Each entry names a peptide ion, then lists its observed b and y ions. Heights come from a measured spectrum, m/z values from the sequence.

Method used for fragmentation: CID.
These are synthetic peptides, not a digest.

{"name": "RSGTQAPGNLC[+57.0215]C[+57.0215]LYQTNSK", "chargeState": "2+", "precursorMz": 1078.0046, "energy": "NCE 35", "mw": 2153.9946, "mass_to_charge": [348.19, 402.21, 449.24, 491.76, 530.27, 571.77, 577.29, 587.26, 601.31, 643.80, 651.79, 698.36, 700.82, 708.33, 729.33, 740.36, 755.38, 789.86, 813.37, 853.44, 869.42, 877.40, 904.41, 927.93, 956.44, 961.44, 982.51, 999.95, 1004.95, 1013.47, 1142.54, 1173.50, 1286.59, 1302.57, 1400.63, 1415.65, 1457.65, 1554.70, 1578.72, 1625.74, 1706.77, 1807.82, 1921.86, 1998.90], "ab": [3.6, 10.9, 16.4, 3.6, 20.0, 7.3, 14.6, 3.6, 98.2, 3.6, 10.9, 14.6, 7.3, 9.1, 3.6, 34.5, 7.3, 10.9, 21.8, 23.6, 20.0, 5.5, 21.8, 5.5, 5.5, 10.9, 40.0, 1.8, 14.6, 100.0, 21.8, 20.0, 12.7, 9.1, 5.5, 56.3, 3.6, 56.3, 40.0, 20.0, 32.7, 14.6, 7.3, 1.8], "label": ["y3", "b4", "y4", "b10++", "b5", "b11++", "y5", "y9++", "b6", "y10++", "b12++", "b7", "y11++", "b13++", "y12++", "y6", "b8", "b14++", "y14++", "y7", "b9", "y15++", "b16++", "y16++", "y17++", "b17++", "b10", "y18++", "b18++", "y8", "b11", "y9", "y10", "b12", "y11", "b13", "y12", "y13", "b14", "y14", "b15", "b16", "b17", "y18"]}

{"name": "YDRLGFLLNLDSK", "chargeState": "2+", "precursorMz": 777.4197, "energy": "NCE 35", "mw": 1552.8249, "mass_to_charge": [234.14, 349.17, 435.20, 462.26, 546.80, 548.28, 576.30, 603.34, 605.30, 638.37, 689.38, 695.89, 704.37, 752.37, 802.47, 865.46, 949.54, 978.54, 1006.56, 1092.58, 1119.64, 1205.67, 1320.69, 1390.77, 1407.73], "ab": [20.0, 10.0, 8.0, 7.0, 3.0, 4.0, 17.0, 2.0, 4.0, 73.0, 14.0, 3.0, 2.0, 13.0, 7.0, 24.0, 3.0, 39.0, 9.0, 19.0, 9.0, 21.0, 100.0, 2.0, 12.0], "label": ["y2", "y3", "b3", "y4", "b9++", "b4", "y5", "b10++", "b5", "y11++", "y6", "y12++", "b12++", "b6", "y7", "b7", "y8", "b8", "y9", "b9", "y10", "b10", "b11", "y12", "b12"]}

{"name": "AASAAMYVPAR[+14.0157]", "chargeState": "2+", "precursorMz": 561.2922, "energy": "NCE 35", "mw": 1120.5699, "mass_to_charge": [189.13, 230.11, 260.17, 301.15, 310.18, 357.22, 372.19, 375.70, 411.22, 446.74, 456.29, 490.26, 503.23, 525.77, 619.36, 666.29, 750.40, 765.36, 821.43, 862.41, 892.47, 933.45, 979.50], "ab": [15.0, 3.0, 2.0, 11.0, 1.0, 94.0, 29.0, 4.0, 2.0, 14.0, 67.0, 21.0, 51.0, 7.0, 100.0, 45.0, 71.0, 60.0, 32.0, 1.0, 6.0, 11.0, 2.0], "label": ["y1", "b3", "y2", "b4", "y5++", "y3", "b5", "y6++", "y7++", "y8++", "y4", "y9++", "b6", "y10++", "y5", "b7", "y6", "b8", "y7", "b9", "y8", "b10", "y9"]}

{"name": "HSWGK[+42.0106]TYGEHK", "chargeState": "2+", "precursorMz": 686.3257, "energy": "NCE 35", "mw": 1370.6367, "mass_to_charge": [225.10, 284.17, 317.15, 370.18, 411.18, 413.21, 452.73, 468.20, 470.24, 480.22, 481.24, 574.28, 613.27, 617.80, 633.30, 638.30, 734.35, 739.35, 902.42, 904.45, 959.44, 961.47, 1088.48, 1147.55, 1225.54, 1234.59], "ab": [32.0, 23.0, 5.0, 4.0, 13.0, 4.0, 6.0, 3.0, 18.0, 4.0, 7.0, 9.0, 80.0, 67.0, 19.0, 18.0, 22.0, 6.0, 16.0, 9.0, 7.0, 60.0, 61.0, 100.0, 22.0, 29.0], "label": ["b2", "y2", "y5++", "b6++", "b3", "y3", "y7++", "b4", "y4", "b8++", "y8++", "y9++", "b10++", "y10++", "y5", "b5", "y6", "b6", "b7", "y7", "b8", "y8", "b9", "y9", "b10", "y10"]}

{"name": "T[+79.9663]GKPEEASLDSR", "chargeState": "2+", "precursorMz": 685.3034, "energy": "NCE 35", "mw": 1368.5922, "mass_to_charge": [262.15, 367.14, 377.18, 502.24, 566.29, 577.29, 594.80, 648.33, 777.37, 906.42, 1003.47, 1108.46], "ab": [23.0, 2.0, 1.0, 13.0, 6.0, 4.0, 15.0, 5.0, 3.0, 1.0, 100.0, 8.0], "label": ["y2", "b3", "y3", "y9++", "y10++", "y5", "y11++", "y6", "y7", "y8", "y9", "b10"]}

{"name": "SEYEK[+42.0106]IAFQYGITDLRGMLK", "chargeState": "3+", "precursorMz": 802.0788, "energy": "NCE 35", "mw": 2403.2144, "mass_to_charge": [260.20, 302.68, 340.15, 359.23, 380.15, 396.69, 416.74, 448.26, 467.26, 509.19, 523.80, 552.32, 569.77, 604.36, 633.85, 651.31, 679.29, 679.82, 697.88, 717.44, 736.36, 771.41, 786.88, 792.38, 806.93, 832.47, 844.40, 863.41, 900.94, 933.52, 948.52, 978.99, 1007.50, 1010.48, 1013.05, 1046.60, 1073.02, 1094.58, 1103.62, 1129.56, 1138.54, 1159.10, 1266.69, 1301.60, 1358.63], "ab": [1.1, 1.1, 2.3, 3.4, 4.6, 1.1, 1.1, 1.1, 2.3, 8.0, 2.3, 5.7, 2.3, 3.4, 9.2, 3.4, 14.9, 12.6, 9.2, 12.6, 10.3, 50.6, 4.6, 37.9, 4.6, 3.4, 2.3, 100.0, 2.3, 6.9, 58.6, 2.3, 3.4, 3.4, 50.6, 3.4, 4.6, 72.4, 6.9, 4.6, 3.4, 2.3, 3.4, 3.4, 1.1], "label": ["y2", "y5++", "b5++", "y6++", "b3", "b6++", "y7++", "y4", "y8++", "b4", "y9++", "y10++", "b9++", "y5", "y11++", "b10++", "b5", "b11++", "y12++", "y6", "b12++", "y13++", "b13++", "b6", "y14++", "y7", "b14++", "b7", "b15++", "y8", "y16++", "b16++", "b17++", "b8", "y17++", "y9", "b18++", "y18++", "y10", "b19++", "b9", "y19++", "y11", "b10", "b11"]}

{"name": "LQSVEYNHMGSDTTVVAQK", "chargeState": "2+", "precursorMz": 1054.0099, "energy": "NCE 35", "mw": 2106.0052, "mass_to_charge": [329.18, 346.21, 428.25, 445.28, 503.26, 544.35, 580.26, 623.78, 637.31, 645.39, 681.29, 694.34, 720.36, 731.82, 746.44, 775.87, 782.34, 831.88, 834.40, 840.39, 861.47, 881.41, 889.92, 916.93, 933.44, 948.50, 971.46, 980.96, 997.47, 1005.52, 1102.50, 1136.56, 1159.52, 1246.55, 1273.62, 1361.58, 1387.66, 1462.63, 1550.73, 1563.67, 1662.74, 1679.77, 1761.81, 1778.84, 1832.85, 1865.87, 1960.91], "ab": [3.0, 19.0, 3.0, 40.0, 5.0, 8.0, 2.0, 3.0, 4.0, 11.0, 3.0, 9.0, 1.0, 5.0, 74.0, 7.0, 2.0, 12.0, 5.0, 8.0, 20.0, 2.0, 16.0, 9.0, 100.0, 15.0, 35.0, 7.0, 1.0, 89.0, 68.0, 67.0, 10.0, 8.0, 71.0, 65.0, 62.0, 5.0, 61.0, 16.0, 73.0, 17.0, 71.0, 1.0, 45.0, 6.0, 3.0], "label": ["b3", "y3", "b4", "y4", "y10++", "y5", "b10++", "b11++", "y12++", "y6", "b12++", "y13++", "b6", "b13++", "y7", "y14++", "b14++", "b15++", "b7", "y15++", "y8", "b16++", "y16++", "b17++", "y17++", "y9", "b8", "b18++", "y18++", "y10", "b9", "y11", "b10", "b11", "y12", "b12", "y13", "b13", "y14", "b14", "b15", "y15", "b16", "y16", "b17", "y17", "b18"]}

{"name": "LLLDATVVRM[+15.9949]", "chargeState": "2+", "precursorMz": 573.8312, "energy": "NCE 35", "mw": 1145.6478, "mass_to_charge": [166.05, 227.18, 322.15, 340.26, 404.21, 421.22, 455.29, 460.75, 491.31, 517.29, 520.29, 526.32, 621.34, 627.37, 692.38, 726.44, 807.40, 825.51, 920.49, 981.61, 1033.57], "ab": [4.0, 39.0, 36.0, 12.0, 1.0, 68.0, 19.0, 25.0, 13.0, 7.0, 41.0, 25.0, 64.0, 15.0, 40.0, 28.0, 83.0, 18.0, 100.0, 40.0, 2.0], "label": ["y1", "b2", "y2", "b3", "y7++", "y3", "b4", "y8++", "b9++", "y9++", "y4", "b5", "y5", "b6", "y6", "b7", "y7", "b8", "y8", "b9", "y9"]}

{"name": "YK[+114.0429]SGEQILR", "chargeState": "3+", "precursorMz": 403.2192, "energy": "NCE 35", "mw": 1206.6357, "mass_to_charge": [136.07, 144.61, 175.12, 201.15, 203.61, 247.12, 265.18, 275.63, 288.20, 329.70, 340.16, 358.21, 406.21, 460.73, 493.24, 517.27, 522.79, 529.35, 550.26, 658.39, 679.30, 807.36], "ab": [8.0, 2.0, 54.0, 13.0, 1.0, 3.0, 31.0, 4.0, 100.0, 2.0, 55.0, 2.0, 3.0, 31.0, 6.0, 20.0, 4.0, 46.0, 6.0, 3.0, 34.0, 20.0], "label": ["imm. Y", "y2++", "y1", "y3++", "b2++", "b3++", "y4++", "b4++", "y2", "y5++", "b5++", "y6++", "b2", "b7++", "b3", "b8++", "y8++", "y4", "b4", "y5", "b5", "b6"]}

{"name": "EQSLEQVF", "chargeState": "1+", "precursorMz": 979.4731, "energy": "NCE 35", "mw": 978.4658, "mass_to_charge": [393.21, 458.22, 522.26, 587.27, 715.33, 722.37, 814.39], "ab": [3.0, 5.0, 6.0, 6.0, 12.0, 5.0, 100.0], "label": ["y3", "b4", "y4", "b5", "b6", "y6", "b7"]}